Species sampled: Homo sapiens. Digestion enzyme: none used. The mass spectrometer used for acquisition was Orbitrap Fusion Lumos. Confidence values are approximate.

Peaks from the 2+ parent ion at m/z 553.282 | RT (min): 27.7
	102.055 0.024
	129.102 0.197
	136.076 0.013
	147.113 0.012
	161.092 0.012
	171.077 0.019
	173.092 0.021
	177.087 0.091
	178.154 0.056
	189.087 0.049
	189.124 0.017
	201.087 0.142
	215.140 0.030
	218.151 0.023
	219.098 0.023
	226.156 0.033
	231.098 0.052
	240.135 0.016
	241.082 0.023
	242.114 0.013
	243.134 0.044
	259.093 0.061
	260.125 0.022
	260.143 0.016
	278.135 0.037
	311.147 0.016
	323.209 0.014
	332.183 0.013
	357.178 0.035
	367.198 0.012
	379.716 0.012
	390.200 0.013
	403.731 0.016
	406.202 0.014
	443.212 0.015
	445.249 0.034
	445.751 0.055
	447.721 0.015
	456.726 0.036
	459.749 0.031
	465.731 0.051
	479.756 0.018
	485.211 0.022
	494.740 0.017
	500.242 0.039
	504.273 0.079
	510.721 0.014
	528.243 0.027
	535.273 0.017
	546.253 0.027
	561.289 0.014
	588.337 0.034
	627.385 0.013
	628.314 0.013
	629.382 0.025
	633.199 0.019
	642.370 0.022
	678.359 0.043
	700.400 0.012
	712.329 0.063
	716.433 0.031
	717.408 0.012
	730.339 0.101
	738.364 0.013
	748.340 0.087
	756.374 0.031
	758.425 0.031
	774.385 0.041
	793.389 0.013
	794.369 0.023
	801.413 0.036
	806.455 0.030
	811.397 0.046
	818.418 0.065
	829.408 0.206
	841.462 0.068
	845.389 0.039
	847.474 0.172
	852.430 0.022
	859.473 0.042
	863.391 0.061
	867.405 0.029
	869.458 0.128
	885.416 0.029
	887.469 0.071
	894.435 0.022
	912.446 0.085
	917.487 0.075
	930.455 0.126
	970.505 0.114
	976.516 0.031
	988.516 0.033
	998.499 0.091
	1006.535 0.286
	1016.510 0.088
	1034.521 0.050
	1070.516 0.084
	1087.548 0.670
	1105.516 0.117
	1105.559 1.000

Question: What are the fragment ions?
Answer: 219.098 y2; 332.183 y3; 588.337 y5; 716.433 y6; 847.474 y7; 976.516 y8; 259.093 b2; 774.385 b6; 887.469 b7; 1016.510 b8; 201.087 y2-H2O; 443.212 y4-NH3; 479.756 y8-H2O++; 241.082 b2-H2O; 628.314 b5-H2O; 756.374 b6-H2O; 869.458 b7-H2O; 998.499 b8-H2O; 500.242 b8-NH3++; 102.055 a1; 231.098 a2; 859.473 a7; 988.516 a8; 1105.559 parent

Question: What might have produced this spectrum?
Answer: EEMKKQIEA
Est. probability: 0.99
Alternatives: -

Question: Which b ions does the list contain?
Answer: b2, b6, b7 and b8.

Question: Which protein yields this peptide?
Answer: Copper-transporting ATPase 1 (ATP7A, Q04656), residues 223 to 231.